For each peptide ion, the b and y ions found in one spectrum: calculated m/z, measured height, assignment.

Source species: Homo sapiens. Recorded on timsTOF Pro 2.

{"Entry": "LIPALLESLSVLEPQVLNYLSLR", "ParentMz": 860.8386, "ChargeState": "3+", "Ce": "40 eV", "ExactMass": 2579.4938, "mz_values": [288.2030,326.1949,375.2350,395.2653,488.3191,508.3493,553.3218,601.8482,621.4334,651.3824,750.4760,765.4254,837.5081,878.5094,950.5921,977.5778,980.5411,1037.6241,1105.6365,1177.6702,1202.6892,1249.7766,1331.7318,1444.8158], "intensity_values": [20.96,65.28,37.72,58.69,40.11,25.76,25.76,100.00,52.69,54.49,46.70,44.92,33.54,61.67,16.77,30.54,29.35,33.54,34.74,15.56,52.10,12.57,19.17,7.78], "annotation": ["y2+","y5++","y3+","b4+","y4+","b5+","y9++","y10++","b6+","y5+","b7+","y6+","b8+","y7+","b9+","y8+","y17++","b10+","y9+","y21++","y10+","b12+","y11+","y12+"]}

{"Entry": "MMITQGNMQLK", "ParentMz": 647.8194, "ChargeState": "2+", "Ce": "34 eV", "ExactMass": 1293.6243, "mz_values": [376.1723,519.2960,690.3604,919.4666,1032.5507], "intensity_values": [17.91,14.93,100.00,16.42,91.06], "annotation": ["b3+","y4+","y6+","y8+","y9+"]}

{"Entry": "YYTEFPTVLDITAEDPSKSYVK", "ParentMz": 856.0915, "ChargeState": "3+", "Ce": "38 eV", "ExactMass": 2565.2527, "mz_values": [327.1339,428.1816,496.2766,557.2242,612.8090,704.2926,808.4564,832.9407,923.4833,931.9909,1005.5251,1052.5259,1070.0464,1114.5455,1120.5703,1123.5630,1202.1019,1224.6107,1337.6947,1452.7217,1565.8058,1664.8741], "intensity_values": [63.48,58.64,29.81,27.88,60.60,39.43,75.98,13.46,46.14,75.98,47.12,29.81,26.93,21.15,100.00,10.58,23.07,55.76,10.58,62.50,45.19,19.23], "annotation": ["b2+","b3+","y4+","b4+","y11++","b5+","y7+","y15++","y8+","y17++","y18++","y9+","y19++","b9+","y20++","y10+","y21++","y11+","y12+","y13+","y14+","y15+"]}

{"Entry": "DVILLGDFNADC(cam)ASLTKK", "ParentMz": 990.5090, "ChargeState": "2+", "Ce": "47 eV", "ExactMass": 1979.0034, "mz_values": [328.1867,376.2554,441.2708,554.3548,576.3715,611.3763,647.4086,726.4033,807.4393,922.4662,993.5034,1058.5516,1107.5463,1254.6147,1369.6416,1426.6631,1491.6785,1539.7472,1652.8312], "intensity_values": [100.00,7.69,52.05,53.86,14.20,14.79,13.01,7.10,6.51,15.38,15.98,11.83,38.45,20.12,26.03,49.71,7.10,14.79,15.98], "annotation": ["b3+","y3+","b4+","b5+","y5+","b6+","y6+","b7+","y7+","y8+","y9+","b10+","y10+","y11+","y12+","y13+","b14+","y14+","y15+"]}

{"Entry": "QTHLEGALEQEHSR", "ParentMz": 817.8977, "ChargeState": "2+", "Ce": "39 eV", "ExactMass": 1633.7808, "mz_values": [367.1725,399.2099,480.2565,528.2525,609.2991,656.3110,666.3206,737.3577,785.3536,850.4418,898.4377,969.4749,979.4843,1026.4963,1155.5389,1236.5854,1268.6229,1405.6819], "intensity_values": [100.00,40.58,69.82,61.33,81.15,55.66,11.32,41.50,48.12,41.50,36.79,23.58,22.64,81.15,65.09,19.81,46.22,31.13], "annotation": ["b3+","y3+","b4+","y4+","b5+","y5+","b6+","b7+","y6+","b8+","y7+","y8+","b9+","y9+","y10+","b11+","y11+","y12+"]}

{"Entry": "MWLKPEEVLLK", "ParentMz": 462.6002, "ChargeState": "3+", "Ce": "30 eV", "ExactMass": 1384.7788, "mz_values": [414.2473,431.2112,472.3493,827.4873,955.5823], "intensity_values": [21.42,57.13,100.00,21.42,50.00], "annotation": ["y7++","b3+","y4+","y7+","y8+"]}